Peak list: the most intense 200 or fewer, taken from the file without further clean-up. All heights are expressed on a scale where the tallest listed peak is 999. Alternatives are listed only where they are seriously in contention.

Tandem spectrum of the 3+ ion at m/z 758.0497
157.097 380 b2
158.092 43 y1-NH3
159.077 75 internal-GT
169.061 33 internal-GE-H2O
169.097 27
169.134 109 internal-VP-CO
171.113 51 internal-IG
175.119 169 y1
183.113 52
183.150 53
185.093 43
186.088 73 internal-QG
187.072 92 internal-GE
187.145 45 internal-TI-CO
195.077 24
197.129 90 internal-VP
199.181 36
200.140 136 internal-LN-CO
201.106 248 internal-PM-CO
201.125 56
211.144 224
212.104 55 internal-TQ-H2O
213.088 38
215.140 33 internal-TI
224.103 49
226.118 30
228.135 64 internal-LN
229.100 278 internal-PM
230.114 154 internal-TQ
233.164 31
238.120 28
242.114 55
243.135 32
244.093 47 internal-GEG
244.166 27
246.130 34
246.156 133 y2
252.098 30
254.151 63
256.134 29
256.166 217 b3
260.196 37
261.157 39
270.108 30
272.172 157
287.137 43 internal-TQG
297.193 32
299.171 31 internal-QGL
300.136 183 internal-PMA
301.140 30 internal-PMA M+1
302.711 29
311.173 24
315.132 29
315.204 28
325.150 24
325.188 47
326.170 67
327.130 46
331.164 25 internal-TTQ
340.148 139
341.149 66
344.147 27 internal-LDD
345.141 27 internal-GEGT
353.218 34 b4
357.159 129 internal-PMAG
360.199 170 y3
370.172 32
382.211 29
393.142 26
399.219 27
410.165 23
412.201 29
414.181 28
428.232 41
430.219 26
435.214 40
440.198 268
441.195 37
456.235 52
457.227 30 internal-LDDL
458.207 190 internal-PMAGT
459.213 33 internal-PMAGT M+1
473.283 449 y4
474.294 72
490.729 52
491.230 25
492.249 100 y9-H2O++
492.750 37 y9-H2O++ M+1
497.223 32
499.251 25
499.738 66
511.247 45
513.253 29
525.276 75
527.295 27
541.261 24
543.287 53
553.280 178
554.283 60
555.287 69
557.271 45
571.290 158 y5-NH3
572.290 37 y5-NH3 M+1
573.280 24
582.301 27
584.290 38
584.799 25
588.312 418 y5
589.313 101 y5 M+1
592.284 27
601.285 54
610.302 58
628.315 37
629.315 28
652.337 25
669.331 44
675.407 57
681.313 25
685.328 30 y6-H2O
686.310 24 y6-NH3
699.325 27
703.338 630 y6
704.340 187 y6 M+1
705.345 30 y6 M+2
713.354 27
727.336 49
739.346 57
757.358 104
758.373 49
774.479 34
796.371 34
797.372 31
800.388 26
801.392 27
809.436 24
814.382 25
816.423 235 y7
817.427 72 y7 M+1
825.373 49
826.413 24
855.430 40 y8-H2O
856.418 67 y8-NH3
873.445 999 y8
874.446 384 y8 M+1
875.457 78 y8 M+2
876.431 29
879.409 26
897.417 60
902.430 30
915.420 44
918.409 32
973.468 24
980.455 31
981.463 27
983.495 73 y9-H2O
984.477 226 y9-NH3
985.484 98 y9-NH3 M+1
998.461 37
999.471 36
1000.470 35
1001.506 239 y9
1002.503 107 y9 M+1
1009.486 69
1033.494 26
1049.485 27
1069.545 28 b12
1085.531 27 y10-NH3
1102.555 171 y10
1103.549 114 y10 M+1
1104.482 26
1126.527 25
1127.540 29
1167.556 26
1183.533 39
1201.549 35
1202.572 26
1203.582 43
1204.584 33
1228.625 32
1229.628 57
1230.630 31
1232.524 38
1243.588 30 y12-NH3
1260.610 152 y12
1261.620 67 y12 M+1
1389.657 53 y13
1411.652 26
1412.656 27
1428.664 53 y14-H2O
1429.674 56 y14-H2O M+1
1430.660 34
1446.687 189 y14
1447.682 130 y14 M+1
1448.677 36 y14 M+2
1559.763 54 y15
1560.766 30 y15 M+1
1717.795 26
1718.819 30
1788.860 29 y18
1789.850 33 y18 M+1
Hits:
1. GVVPMAGTIGEGTTQGLDDLNAR: confident
PTMs: none
Monoisotopic mass: 2271.1165 Da
Precursor error: +4.7 ppm
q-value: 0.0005
Stretches of unproven order: G1-V2, A6-T8

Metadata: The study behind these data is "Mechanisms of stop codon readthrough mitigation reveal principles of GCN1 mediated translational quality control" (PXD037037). Organisms in this study: Caenorhabditis elegans and Homo sapiens. Proteolysis: trypsin. Acquired on Q Exactive HF with HCD.